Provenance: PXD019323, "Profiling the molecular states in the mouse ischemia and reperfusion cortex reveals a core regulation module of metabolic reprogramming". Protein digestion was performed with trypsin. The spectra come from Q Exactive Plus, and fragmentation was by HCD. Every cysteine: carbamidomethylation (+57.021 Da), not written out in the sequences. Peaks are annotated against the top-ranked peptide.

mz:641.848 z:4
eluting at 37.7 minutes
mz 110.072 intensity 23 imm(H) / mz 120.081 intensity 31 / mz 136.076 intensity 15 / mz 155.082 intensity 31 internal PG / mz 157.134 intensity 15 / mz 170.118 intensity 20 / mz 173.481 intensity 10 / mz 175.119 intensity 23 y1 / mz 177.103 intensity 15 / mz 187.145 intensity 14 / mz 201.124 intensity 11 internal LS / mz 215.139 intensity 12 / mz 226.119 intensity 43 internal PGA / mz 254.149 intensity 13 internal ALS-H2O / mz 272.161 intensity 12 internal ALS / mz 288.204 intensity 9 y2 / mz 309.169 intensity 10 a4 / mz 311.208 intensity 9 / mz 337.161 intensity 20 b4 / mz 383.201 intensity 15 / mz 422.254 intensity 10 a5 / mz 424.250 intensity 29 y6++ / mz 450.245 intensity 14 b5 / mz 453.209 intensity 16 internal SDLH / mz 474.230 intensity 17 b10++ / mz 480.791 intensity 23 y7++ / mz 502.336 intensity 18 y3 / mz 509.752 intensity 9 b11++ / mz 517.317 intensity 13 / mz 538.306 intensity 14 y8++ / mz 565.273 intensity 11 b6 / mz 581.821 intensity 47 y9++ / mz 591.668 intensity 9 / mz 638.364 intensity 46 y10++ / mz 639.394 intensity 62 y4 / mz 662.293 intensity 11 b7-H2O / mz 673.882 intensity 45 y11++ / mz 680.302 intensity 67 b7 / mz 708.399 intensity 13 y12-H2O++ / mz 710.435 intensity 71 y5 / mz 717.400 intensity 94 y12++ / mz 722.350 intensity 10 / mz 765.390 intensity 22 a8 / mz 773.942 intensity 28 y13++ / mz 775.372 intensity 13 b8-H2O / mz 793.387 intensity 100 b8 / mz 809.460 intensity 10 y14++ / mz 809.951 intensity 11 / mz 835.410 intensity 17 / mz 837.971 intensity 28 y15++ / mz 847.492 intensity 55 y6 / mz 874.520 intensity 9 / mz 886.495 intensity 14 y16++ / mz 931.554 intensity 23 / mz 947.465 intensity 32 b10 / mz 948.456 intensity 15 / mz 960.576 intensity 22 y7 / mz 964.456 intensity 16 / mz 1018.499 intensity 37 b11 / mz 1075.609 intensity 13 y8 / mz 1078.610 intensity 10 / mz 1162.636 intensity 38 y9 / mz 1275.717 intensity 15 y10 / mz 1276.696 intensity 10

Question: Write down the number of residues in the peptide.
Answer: Length: 24 residues.

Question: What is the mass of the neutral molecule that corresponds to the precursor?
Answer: Neutral mass: 2563.363 Da; formula: (m/z − 1.00728) × 4.

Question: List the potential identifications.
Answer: AAGHLDDLPGALSALSDLHAHK(+86.04)LR [probable]

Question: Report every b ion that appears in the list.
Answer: b4, b5, b6, b7, b8, b10 and b11.

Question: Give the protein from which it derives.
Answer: Hemoglobin subunit alpha (Hba, P01942), residues 70 to 93; number of other genes with the same peptide: 7.

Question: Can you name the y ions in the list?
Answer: y1, y2, y3, y4, y5, y6, y7, y8, y9, y10, y11, y12, y13, y14, y15 and y16.